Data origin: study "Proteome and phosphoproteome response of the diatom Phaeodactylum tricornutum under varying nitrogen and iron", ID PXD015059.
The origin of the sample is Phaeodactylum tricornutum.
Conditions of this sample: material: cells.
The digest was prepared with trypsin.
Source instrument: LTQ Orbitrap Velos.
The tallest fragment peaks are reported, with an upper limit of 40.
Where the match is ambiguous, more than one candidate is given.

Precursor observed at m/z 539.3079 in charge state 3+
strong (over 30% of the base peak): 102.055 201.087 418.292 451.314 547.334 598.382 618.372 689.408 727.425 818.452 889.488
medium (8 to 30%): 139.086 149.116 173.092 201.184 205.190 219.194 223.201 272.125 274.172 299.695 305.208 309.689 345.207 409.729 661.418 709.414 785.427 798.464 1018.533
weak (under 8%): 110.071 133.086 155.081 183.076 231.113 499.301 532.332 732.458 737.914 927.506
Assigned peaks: imm E = 102.06, int EA-CO = 173.09, int EA-H2O = 183.08, int EA = 201.09, y2++ = 299.70, cleaved tag = 305.21, b1 = 418.29, y1 = 451.31, b2 = 547.33, y2 = 598.38, b3 = 618.37, a4 = 661.42, b4 = 689.41, y3-H2O = 709.41, y3 = 727.43, y4 = 798.46, b5 = 818.45, b6 = 889.49, y5 = 927.51, b7 = 1018.53
Best candidate: (itraq8)-LEAAEAEFK(itraq8) (0.99)
Chemical formula: C59[13C]14H118N16[15N]2O22 | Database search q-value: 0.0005 | Neutral mass: 1614.902 Da | Order taken from the database: none